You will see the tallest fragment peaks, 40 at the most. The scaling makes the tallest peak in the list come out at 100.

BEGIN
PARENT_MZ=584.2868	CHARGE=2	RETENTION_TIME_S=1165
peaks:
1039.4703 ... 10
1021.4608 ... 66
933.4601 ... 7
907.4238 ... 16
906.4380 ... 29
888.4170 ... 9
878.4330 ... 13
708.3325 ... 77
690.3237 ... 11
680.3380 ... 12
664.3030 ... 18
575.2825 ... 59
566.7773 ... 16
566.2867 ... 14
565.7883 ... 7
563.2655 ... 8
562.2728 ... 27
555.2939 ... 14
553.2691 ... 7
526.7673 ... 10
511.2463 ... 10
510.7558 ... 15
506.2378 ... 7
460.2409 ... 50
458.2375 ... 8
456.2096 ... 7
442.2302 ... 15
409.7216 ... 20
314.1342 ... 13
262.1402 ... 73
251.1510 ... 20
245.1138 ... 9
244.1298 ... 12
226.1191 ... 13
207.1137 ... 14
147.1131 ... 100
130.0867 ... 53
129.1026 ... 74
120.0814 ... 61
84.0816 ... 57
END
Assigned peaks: 84.08 -> Imm-K-NH3 | 120.08 -> Imm-F | 129.10 -> y1-H2O+ | 130.09 -> y1-NH3+ | 147.11 -> y1+ | 207.11 -> a2+ | 244.13 -> y2-H2O+ | 245.11 -> y2-NH3+ | 262.14 -> y2+ | 314.13 -> internal PTD | 409.72 -> y7++ | 442.23 -> y4-H2O+ | 460.24 -> y4+ | 506.24 -> b4+ | 510.76 -> y9++ | 575.28 -> parent-H2O++ | 680.34 -> a6+ | 690.32 -> b6-H2O+ | 708.33 -> b6+ | 878.43 -> a8+ | 888.42 -> b8-H2O+ | 906.44 -> b8+ | 933.46 -> y8+ | 1021.46 -> b9+
Suggested sequence: FSDRTTPTDK, near certain, 99%
Molecular formula: C49H78N14O19
Monoisotopic mass: 1166.5568 Da
Precursor error: +2.0 ppm
Explained intensity: 81%
Protein: Sterol carrier protein 2 (Scp2, P32020)
Position in protein: 133-142
Organism: Mus musculus
Residues the ladder does not order: P7-T8

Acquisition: Material from Mus musculus was analysed. Proteins extracted in 4% SDS, acetone precipitated, reduced/alkylated, LysC/trypsin digested, SDB-RPS StageTip desalted; Easy nLC 1000 with 50 cm C18 column, 240 min gradient, Q Exactive Plus DDA top10 HCD; MaxQuant LFQ. Conditions of this sample: material: primary hepatocytes; genotype: liver-specific Cluh knockout. The digesting enzyme was trypsin. Fragmentation | HCD.